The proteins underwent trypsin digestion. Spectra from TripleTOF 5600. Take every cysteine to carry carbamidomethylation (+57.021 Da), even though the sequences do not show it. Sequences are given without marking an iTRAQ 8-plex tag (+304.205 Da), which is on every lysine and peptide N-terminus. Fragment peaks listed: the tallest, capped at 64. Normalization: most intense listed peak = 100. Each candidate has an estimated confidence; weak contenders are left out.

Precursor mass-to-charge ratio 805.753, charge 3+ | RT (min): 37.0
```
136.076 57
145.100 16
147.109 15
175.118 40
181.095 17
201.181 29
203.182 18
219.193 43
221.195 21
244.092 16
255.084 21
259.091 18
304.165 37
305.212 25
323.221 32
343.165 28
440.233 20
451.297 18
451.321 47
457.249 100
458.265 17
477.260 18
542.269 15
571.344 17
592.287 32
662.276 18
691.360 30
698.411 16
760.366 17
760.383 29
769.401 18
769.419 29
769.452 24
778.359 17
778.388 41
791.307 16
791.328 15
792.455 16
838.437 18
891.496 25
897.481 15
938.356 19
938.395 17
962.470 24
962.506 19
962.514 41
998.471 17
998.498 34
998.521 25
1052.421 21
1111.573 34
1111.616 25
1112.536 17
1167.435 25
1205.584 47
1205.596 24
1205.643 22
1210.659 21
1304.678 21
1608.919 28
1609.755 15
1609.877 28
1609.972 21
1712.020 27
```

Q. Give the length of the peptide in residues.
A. The peptide is 20 residues long.

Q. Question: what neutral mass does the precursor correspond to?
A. From (m/z − 1.00728) × 3 we get 2414.237 Da.

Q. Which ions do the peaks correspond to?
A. y1 +R = 175.118 | y4 +PQG = 457.249 | y7 +AQL = 769.419 | y9 +ND = 998.498 | y10 +L = 1111.573 | y11 +V = 1210.659 | b2 +GD = 477.260 | b3 +D = 592.287 | b4 +V = 691.360 | b5 +S = 778.388 | b7 +IA = 962.506 | b9 +NE = 1205.596 | b10 +V = 1304.678 | y4-NH3 = 440.233 | b5-H2O = 760.383 | intact tag = 305.212

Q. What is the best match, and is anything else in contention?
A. {"GDDVSIANEVLNDAQLPQGR": 0.99}

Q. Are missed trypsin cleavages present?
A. Zero missed sites.